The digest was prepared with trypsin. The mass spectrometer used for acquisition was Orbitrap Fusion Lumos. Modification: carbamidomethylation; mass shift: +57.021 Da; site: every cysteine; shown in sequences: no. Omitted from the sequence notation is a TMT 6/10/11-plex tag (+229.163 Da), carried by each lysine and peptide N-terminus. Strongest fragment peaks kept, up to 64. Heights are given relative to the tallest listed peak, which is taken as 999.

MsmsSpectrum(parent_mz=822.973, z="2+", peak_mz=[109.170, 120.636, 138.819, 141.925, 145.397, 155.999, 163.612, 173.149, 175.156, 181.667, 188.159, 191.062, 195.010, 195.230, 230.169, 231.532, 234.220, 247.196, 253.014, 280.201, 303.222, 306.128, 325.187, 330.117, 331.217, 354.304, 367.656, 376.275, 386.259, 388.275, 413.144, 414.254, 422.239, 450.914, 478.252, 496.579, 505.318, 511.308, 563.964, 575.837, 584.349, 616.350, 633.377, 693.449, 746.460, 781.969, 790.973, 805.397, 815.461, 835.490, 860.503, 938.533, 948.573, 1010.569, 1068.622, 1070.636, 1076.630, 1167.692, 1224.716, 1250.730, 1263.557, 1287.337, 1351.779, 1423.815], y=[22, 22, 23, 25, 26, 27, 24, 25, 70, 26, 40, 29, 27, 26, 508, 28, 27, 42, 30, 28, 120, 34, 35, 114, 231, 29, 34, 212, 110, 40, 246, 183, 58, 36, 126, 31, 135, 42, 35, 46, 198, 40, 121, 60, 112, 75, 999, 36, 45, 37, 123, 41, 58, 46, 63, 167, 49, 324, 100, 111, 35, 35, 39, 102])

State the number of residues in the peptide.
10 residues long.

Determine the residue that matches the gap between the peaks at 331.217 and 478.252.
The spacing comes out at 147.035. That corresponds to methionine (M) with oxidation, residue mass 147.035.

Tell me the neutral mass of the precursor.
1643.931 Da; that is (m/z − 1.00728) times 2.

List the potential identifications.
TM[+15.9949]PPINLQEK (confidence 0.99)

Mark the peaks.
| m/z | ion |
|---|---|
| 376.275 | y(1) |
| 505.318 | y(2) |
| 633.377 | y(3) |
| 746.460 | y(4) |
| 860.503 | y(5) |
| 1070.636 | y(7) |
| 1167.692 | y(8) |
| 584.349 | y(8)(2+) |
| 331.217 | b(1) |
| 478.252 | b(2) |
| 616.350 | y(3)-NH3 |
| 422.239 | y(5)-NH3(2+) |
| 575.837 | y(8)-NH3(2+) |
| 1250.730 | y(9)-CH4SO |
| 414.254 | b(2)-CH4SO |
| 511.308 | b(3)-CH4SO |
| 835.490 | b(6)-CH4SO |
| 948.573 | b(7)-CH4SO |
| 1076.630 | b(8)-CH4SO |
| 303.222 | a(1) |
| 790.973 | precursor-CH4SO(2+) |
| 325.187 | int. PIN |
| 230.169 | cleaved tag |

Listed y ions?
y1, y2, y3, y4, y5, y7 and y8.

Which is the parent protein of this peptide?
Enhancer of mRNA-decapping protein 4 (Edc4, Q3UJB9), residues 68 to 77.

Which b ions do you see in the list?
b1 and b2.

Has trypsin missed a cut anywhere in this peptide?
Zero missed sites.